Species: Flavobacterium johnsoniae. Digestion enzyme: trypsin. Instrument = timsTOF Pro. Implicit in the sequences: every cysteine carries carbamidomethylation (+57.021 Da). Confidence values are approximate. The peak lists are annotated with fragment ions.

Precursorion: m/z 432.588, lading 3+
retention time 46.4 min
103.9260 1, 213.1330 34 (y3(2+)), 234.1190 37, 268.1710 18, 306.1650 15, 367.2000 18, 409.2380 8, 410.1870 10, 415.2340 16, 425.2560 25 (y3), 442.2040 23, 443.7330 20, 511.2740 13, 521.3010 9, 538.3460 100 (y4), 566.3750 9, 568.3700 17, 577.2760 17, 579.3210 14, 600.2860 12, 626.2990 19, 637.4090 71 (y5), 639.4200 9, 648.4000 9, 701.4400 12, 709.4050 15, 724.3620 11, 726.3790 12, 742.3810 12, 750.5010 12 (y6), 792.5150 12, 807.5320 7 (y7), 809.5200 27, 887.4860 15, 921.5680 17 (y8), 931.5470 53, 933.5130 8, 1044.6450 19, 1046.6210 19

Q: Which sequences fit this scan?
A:
  NFLNGLVIHLR: high, 99%